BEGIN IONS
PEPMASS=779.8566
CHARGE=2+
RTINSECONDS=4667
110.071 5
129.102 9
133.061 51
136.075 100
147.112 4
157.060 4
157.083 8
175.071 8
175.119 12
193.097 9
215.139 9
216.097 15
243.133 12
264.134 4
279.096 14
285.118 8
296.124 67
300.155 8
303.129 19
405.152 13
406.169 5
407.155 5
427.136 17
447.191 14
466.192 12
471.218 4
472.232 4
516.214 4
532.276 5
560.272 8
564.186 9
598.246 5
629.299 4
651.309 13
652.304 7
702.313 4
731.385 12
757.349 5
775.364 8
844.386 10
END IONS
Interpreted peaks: y_1 +N = 133.061; y_2 +Y = 296.124; y_5 +SSQ = 598.246; b_2 +LE = 243.133; b_3 +G = 300.155; b_4 +M[+15.9949] = 447.191; b_5 +L = 560.272; b_7 +SQ = 775.364; y_2-NH3 = 279.096; y_3-H2O = 406.169; y_3-NH3 = 407.155; b_6-H2O = 629.299; b_7-H2O = 757.349; b_8-H2O = 844.386; a_2 = 215.139; a_5 = 532.276; internal SS-H2O = 157.060; internal SS = 175.071; internal SQ = 216.097; internal SQS-H2O = 285.118; internal SQS = 303.129; internal SSQY = 466.192; immonium Y = 136.075
Proposed sequence: LEGM[+15.9949]LSQSVSSQYN - confident
Mods: oxidation on M4; Formula: C64H103N17O26S; Monoisotopic mass: 1557.6981 Da; Share of listed intensity explained: 74%; Bonds covered: 8 of 13; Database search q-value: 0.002; Species: Homo sapiens; Neutral mass: 1557.699 Da; Termini: one end was not made by the enzyme; Stretches of unproven order: L1-E2, S6-Q7, S8-V9, S10-Q12

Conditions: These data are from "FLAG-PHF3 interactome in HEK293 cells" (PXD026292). Organism: Homo sapiens. Sample conditions: strain: HEK293T; material: cells (anti-FLAG immunoprecipitate); time: 48 h after transfection; extract: glycine eluate, trypsin digest. Cleavage enzyme: trypsin. Precursors were fragmented using HCD; instrument: Q Exactive.